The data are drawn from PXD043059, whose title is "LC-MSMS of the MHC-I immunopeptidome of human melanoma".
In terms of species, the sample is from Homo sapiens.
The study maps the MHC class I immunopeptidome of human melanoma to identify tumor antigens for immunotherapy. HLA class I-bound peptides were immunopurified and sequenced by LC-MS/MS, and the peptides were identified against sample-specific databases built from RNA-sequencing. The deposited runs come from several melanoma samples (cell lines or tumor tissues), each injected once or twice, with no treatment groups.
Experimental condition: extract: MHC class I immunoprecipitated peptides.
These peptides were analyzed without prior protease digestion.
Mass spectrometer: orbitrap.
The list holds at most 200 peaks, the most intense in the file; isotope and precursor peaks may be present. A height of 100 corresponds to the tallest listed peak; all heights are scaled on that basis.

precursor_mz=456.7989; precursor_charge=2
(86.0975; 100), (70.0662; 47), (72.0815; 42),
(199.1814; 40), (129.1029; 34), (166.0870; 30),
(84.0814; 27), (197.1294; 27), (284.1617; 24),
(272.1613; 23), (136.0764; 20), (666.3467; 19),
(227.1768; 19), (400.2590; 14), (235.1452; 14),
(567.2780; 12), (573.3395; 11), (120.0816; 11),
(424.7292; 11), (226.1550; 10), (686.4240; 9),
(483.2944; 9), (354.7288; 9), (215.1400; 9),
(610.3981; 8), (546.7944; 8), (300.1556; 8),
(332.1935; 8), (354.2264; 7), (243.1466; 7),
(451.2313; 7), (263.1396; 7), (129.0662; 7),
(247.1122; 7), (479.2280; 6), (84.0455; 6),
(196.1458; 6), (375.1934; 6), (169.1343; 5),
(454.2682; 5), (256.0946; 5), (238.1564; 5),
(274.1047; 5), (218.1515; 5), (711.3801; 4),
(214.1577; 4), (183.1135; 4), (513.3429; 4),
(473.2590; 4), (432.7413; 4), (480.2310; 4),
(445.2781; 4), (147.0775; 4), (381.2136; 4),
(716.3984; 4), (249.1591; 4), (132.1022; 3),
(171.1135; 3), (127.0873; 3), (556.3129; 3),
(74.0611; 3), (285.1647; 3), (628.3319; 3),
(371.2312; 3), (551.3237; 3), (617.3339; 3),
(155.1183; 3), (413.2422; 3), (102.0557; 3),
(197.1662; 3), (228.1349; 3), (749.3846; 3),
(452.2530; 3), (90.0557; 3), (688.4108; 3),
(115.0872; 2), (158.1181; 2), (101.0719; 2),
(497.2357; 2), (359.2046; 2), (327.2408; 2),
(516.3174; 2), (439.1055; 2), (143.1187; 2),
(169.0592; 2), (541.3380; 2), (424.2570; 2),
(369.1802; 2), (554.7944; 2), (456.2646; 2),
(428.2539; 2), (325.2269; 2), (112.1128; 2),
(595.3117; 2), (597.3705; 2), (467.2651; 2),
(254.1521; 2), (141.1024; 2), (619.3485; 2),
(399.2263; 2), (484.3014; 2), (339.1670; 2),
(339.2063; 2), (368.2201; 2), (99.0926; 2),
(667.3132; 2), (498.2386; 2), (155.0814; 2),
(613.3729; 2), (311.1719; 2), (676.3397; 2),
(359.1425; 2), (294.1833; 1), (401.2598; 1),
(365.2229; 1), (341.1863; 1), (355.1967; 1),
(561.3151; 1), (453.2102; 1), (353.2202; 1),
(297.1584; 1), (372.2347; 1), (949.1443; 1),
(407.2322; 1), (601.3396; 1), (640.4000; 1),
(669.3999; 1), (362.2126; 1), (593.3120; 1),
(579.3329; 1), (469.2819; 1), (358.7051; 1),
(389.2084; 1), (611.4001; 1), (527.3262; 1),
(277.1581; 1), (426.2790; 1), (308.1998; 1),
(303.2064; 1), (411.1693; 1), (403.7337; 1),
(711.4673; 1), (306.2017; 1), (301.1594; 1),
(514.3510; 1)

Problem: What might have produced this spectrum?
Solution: LLLGALNKA
How sure: 0.90
Other candidates: LLLQIANK (prob. 0.05)

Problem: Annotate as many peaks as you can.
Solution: immonium K-NH3 84.08, immonium L/I 86.10, y(1) 90.06, a(2) 199.18, y(2) 218.15, b(2) 227.18, y(3) 332.19, y(8)²⁺ 400.26, y(4)-NH3 428.25, y(4) 445.28, y(5) 516.32, y(6)-NH3 556.31, y(6) 573.34, y(7)-NH3 669.40, y(7) 686.42

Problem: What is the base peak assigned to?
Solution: For m/z 86.0975, the assignment is immonium L/I: the immonium ion of leucine or isoleucine.

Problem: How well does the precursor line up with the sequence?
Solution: The calculated m/z comes out at 456.7975, for an error of +3.1 ppm.

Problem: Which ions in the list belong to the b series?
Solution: b2.